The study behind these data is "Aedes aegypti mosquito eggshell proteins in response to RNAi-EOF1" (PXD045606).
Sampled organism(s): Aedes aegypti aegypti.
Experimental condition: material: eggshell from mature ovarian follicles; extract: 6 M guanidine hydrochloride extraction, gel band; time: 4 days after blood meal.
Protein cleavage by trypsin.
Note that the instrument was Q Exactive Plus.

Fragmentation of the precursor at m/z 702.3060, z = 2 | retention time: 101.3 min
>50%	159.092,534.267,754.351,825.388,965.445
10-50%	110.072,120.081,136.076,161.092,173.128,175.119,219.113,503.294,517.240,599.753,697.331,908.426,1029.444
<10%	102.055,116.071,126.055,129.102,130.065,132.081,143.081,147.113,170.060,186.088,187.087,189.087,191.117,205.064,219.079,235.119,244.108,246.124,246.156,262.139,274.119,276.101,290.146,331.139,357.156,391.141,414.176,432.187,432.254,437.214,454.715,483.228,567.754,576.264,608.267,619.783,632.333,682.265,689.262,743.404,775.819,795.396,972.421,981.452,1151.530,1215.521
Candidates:
1. TSWGM(ox)AGYPFDR (0.99)
PTMs: oxidation on M5 | Precursor mass error: -0.1 ppm | Explained intensity: 80% | Bonds covered: 10 of 11 | Residues the ladder does not order: T1-S2
Annotated peaks: y1 (175.119); y2 (290.146); y3 (437.214); y4 (534.267); y5 (697.331); y6 (754.351); y7 (825.388); y8 (972.421); y9 (1029.444); y10 (1215.521); y10^2 (608.267); b2 (189.087); b4 (432.187); y4-17 (517.240); y8-64 (908.426); y9-64 (965.445); y10-64 (1151.530); y10-64^2 (576.264); y10-17^2 (599.753); b3-18 (357.156); b4-18 (414.176); a2 (161.092); internal-GM(ox) (205.064); internal-M(ox)A (219.079); internal-WG (244.108); internal-SW-28 (246.124); internal-SW (274.119); internal-GM(ox)A (276.101); internal-SWG (331.139); internal-WGM(ox) (391.141); immonium F (120.081); immonium Y (136.076); immonium W (159.092)